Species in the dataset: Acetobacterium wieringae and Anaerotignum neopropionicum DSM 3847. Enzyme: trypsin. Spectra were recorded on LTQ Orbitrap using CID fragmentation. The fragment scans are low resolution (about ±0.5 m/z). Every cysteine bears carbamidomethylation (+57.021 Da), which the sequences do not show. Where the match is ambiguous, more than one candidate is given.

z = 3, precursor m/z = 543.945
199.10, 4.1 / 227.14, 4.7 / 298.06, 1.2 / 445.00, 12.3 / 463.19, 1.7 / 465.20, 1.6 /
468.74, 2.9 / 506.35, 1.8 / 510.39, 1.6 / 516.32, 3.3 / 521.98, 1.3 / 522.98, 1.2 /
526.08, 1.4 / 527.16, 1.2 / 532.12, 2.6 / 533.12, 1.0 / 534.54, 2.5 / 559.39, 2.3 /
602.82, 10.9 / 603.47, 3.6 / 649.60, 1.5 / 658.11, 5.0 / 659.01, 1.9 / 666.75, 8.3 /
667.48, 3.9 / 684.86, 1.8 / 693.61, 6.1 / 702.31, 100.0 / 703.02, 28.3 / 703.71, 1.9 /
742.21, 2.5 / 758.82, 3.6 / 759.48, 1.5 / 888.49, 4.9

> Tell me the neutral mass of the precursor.
First m/z − 1.00728, then × 3: 1628.813 Da.

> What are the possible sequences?
LIAQSNDPEAGKQMK - 0.99

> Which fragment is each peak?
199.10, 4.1 a2 / 227.14, 4.7 b2 / 298.06, 1.2 unknown / 445.00, 12.3 y8^2 or y12^3 / 463.19, 1.7 unknown / 465.20, 1.6 unknown /
468.74, 2.9 y13^3 / 506.35, 1.8 unknown / 510.39, 1.6 unknown / 516.32, 3.3 y4-18 / 521.98, 1.3 unknown / 522.98, 1.2 unknown /
526.08, 1.4 unknown / 527.16, 1.2 unknown / 532.12, 2.6 unknown / 533.12, 1.0 unknown / 534.54, 2.5 y4 / 559.39, 2.3 y10^2 /
602.82, 10.9 y11^2 / 603.47, 3.6 unknown / 649.60, 1.5 unknown / 658.11, 5.0 unknown / 659.01, 1.9 unknown / 666.75, 8.3 y12^2 /
667.48, 3.9 unknown / 684.86, 1.8 unknown / 693.61, 6.1 unknown / 702.31, 100.0 y13^2 / 703.02, 28.3 unknown / 703.71, 1.9 unknown /
742.21, 2.5 unknown / 758.82, 3.6 y14^2 / 759.48, 1.5 unknown / 888.49, 4.9 y8

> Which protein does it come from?
ABC transporter substrate-binding protein (FXB42_10660, A0A5D0WLT4, Acetobacterium wieringae), residues 292 to 306.